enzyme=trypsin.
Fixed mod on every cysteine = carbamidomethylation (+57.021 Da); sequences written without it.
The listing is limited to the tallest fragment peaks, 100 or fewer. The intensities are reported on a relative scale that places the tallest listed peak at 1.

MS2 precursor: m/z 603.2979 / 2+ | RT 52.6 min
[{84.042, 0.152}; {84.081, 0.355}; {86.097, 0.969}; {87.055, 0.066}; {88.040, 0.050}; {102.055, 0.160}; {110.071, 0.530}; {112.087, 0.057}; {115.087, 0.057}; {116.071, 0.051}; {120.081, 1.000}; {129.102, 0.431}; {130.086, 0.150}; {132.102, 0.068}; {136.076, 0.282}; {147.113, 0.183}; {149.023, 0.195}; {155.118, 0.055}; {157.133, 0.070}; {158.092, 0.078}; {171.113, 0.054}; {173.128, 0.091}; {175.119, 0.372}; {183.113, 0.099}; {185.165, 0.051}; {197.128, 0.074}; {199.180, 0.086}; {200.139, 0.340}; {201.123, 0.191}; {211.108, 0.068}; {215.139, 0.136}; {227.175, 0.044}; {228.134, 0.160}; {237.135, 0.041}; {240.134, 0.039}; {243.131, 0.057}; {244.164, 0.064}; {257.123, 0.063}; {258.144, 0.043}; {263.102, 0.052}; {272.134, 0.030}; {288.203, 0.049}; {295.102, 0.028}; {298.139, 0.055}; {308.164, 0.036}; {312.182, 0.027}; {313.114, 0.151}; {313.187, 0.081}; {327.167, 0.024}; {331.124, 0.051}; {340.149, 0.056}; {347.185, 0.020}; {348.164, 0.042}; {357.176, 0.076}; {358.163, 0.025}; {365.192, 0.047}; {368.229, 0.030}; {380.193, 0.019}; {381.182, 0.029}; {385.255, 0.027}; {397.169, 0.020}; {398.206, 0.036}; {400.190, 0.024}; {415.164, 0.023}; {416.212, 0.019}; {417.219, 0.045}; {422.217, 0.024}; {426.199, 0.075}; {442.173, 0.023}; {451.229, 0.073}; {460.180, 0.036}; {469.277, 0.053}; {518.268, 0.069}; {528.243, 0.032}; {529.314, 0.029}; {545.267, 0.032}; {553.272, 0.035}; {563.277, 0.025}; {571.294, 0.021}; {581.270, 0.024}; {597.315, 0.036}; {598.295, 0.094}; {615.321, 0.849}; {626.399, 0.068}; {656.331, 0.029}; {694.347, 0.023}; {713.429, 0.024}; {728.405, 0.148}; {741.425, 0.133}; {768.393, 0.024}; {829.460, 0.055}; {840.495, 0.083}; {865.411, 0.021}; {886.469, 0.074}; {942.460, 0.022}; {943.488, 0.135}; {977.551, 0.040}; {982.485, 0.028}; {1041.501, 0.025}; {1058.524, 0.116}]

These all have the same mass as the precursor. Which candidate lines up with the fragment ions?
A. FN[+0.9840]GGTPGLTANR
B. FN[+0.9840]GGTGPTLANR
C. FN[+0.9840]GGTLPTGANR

Option C: FN[+0.9840]GGTLPTGANR.

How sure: 99%
Peak identities: 86.097: imm(L/I), 87.055: imm(N), 112.087: imm(R-NH3), 120.081: imm(F), 158.092: y1-NH3, 175.119: y1, 263.102: b2, 272.134: y2-NH3, 308.164: y6(2+), 327.167: int. PTGA, 331.124: int. N[+0.9840]GGT, 400.190: y4-NH3, 417.219: y4, 460.180: b5-H2O, 518.268: y5, 597.315: y6-H2O, 598.295: y6-NH3, 615.321: y6, 728.405: y7, 829.460: y8, 886.469: y9, 943.488: y10, 1041.501: y11-NH3, 1058.524: y11